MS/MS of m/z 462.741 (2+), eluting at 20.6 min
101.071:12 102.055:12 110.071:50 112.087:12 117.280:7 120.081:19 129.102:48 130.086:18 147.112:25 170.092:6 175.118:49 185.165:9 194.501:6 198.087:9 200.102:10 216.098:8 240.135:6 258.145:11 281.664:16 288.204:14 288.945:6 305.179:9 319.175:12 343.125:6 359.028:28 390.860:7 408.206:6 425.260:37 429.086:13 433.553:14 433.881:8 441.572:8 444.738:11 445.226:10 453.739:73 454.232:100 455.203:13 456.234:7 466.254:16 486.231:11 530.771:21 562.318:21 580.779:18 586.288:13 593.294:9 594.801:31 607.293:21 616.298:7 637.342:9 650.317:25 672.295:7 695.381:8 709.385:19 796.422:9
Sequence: QSFHHLR [99%]
Calculated monoisotopic mass: 923.4726 Da
Bonds covered: 6 of 6
Precursor neutral mass: 923.467 Da
Assignments:
175.118 → y1
288.204 → y2
425.260 → y3
562.318 → y4
281.664 → y4 2+
709.385 → y5
796.422 → y6
216.098 → b2
198.087 → b2-H2O
101.071 → a1
453.739 → precursor-H2O 2+
454.232 → precursor-NH3 2+
110.071 → H immonium
112.087 → R-NH3 immonium
120.081 → F immonium

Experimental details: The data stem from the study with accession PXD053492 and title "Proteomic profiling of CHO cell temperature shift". Sample source (organism): Cricetulus griseus. The protein sample was treated with trypsin for digestion. Mass spectrometer Orbitrap Eclipse, fragmentation HCD.